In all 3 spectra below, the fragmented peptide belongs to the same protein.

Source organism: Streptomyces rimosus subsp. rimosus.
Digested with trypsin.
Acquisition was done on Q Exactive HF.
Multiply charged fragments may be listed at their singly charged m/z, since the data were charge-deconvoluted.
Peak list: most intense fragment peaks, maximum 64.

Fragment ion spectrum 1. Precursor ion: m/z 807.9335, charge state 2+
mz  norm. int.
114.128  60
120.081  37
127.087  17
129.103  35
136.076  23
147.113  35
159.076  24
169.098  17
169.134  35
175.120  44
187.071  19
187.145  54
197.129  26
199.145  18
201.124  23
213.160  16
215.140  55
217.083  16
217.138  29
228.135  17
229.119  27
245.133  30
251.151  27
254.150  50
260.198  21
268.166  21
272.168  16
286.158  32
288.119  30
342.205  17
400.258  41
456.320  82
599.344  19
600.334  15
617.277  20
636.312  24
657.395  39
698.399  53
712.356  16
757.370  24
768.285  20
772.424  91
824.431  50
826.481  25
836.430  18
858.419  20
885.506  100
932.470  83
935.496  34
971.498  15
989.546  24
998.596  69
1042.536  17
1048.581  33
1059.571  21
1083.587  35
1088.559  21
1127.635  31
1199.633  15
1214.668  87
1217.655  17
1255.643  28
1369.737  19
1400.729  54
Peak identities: {"147.113": "y1", "260.198": "y2", "456.320": "y4", "657.395": "y6", "772.424": "y7", "885.506": "y8", "998.596": "y9", "1127.635": "y10", "1214.668": "y11", "1400.729": "y13", "215.140": "b2", "617.277": "b6", "129.103": "y1-H2O", "197.129": "b2-H2O", "254.150": "b3-H2O", "712.356": "b7-H2O", "187.145": "a2", "288.119": "internal-TGE", "342.205": "internal-LLD"}
Candidates, best first:
- ITGESELLDSNPVLK - very strong

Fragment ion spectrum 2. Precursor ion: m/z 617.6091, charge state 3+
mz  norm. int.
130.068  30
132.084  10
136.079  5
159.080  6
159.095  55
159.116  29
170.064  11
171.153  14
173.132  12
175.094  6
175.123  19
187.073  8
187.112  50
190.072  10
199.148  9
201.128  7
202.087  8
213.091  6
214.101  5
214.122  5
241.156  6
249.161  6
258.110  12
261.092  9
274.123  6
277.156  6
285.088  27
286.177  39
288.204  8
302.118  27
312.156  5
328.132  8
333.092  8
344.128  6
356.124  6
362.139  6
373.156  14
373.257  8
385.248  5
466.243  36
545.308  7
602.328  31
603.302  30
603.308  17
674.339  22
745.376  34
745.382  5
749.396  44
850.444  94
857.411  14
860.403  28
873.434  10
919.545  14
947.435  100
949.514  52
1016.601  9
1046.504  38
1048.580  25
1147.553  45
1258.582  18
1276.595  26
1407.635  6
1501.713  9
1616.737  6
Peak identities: {"466.243": "y4", "603.302": "y5", "674.339": "y6", "745.376": "y7", "860.403": "y8", "947.435": "y9", "1046.504": "y10", "1147.553": "y11", "1276.595": "y12", "1407.635": "y13", "1258.582": "y12-H2O", "258.110": "internal-DAA", "274.123": "internal-AAM", "344.128": "internal-MET-H2O", "362.139": "internal-MET", "136.079": "Imm-Y"}
Candidates, best first:
- WDAAMETVSDAAHGAYR - very strong

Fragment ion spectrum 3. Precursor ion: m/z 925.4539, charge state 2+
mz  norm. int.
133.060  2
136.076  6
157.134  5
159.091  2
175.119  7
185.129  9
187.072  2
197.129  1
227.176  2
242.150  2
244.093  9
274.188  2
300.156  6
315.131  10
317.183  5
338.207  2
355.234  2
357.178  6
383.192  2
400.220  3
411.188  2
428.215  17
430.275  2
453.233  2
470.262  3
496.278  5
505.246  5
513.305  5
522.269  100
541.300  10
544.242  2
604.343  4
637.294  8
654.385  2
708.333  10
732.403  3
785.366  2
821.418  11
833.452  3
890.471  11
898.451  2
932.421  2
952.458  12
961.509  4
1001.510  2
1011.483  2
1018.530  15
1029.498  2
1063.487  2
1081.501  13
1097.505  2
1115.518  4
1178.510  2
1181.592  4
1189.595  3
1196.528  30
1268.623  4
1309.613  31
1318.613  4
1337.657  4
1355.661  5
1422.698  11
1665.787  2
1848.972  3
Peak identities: {"175.119": "y1", "522.269": "y4", "637.294": "y5", "708.333": "y6", "821.418": "y7", "952.458": "y8", "1081.501": "y9", "1196.528": "y10", "1309.613": "y11", "1422.698": "y12", "1665.787": "y14", "185.129": "b2", "300.156": "b3", "428.215": "b4", "541.300": "b5", "654.385": "b6", "898.451": "b8", "1029.498": "b9", "505.246": "y4-NH3", "1063.487": "y9-H2O", "1178.510": "y10-H2O", "411.188": "b4-NH3", "1011.483": "b9-H2O", "157.134": "a2", "400.220": "a4", "513.305": "a5", "187.072": "internal-AD", "227.176": "internal-LL", "242.150": "internal-QL", "244.093": "internal-DQ", "315.131": "internal-ADQ", "355.234": "internal-QLL", "357.178": "internal-DQL", "470.262": "internal-DQLL", "136.076": "Imm-Y"}
Candidates, best first:
- IADQLLDEMLADPSYR - very strong

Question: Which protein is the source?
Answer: Phosphoenolpyruvate carboxylase (ppc, A0ABY3Z4W4).

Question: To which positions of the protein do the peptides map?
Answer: IADQLLDEMLADPSYR (546-561), WDAAMETVSDAAHGAYR (694-710), ITGESELLDSNPVLK (853-867).

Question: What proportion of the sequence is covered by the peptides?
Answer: In residues: 48 of 924, or 5%.